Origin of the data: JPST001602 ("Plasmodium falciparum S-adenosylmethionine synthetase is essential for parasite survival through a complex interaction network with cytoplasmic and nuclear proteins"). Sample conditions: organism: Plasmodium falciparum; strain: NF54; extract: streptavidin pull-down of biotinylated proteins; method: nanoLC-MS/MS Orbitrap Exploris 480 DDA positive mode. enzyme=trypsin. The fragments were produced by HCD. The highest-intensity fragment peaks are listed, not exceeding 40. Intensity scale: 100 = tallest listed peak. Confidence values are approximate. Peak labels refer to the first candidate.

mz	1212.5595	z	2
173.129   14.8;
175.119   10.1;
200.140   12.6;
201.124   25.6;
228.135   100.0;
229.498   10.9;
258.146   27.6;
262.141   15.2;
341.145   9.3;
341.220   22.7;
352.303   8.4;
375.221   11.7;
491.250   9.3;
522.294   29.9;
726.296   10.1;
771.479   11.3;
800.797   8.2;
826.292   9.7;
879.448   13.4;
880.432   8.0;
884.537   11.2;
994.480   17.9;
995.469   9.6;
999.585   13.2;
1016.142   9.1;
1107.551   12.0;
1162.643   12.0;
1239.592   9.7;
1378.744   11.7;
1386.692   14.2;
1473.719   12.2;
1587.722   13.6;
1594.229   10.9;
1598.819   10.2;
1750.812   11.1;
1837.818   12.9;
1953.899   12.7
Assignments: {"a2": 200.140, "b2": 228.135, "y2": 262.141, "b3": 341.220, "y3": 375.221, "y4": 522.294, "y7": 879.448, "y8": 994.480, "y9": 1107.551, "y13": 1587.722, "y14": 1750.812, "y15": 1837.818}
Leading candidate: INIMDSYDSFMLDEDIFIDK
Certainty: very strong
Also possible: none in contention
PTMs: none
Intensity explained: 48%
Backbone bonds with an ion: 11 of 19
Precursor neutral mass: 2423.104 Da
Residues whose order the peaks leave open: I1-N2, M4-D5, D8-M11, E14-I16, D19-K20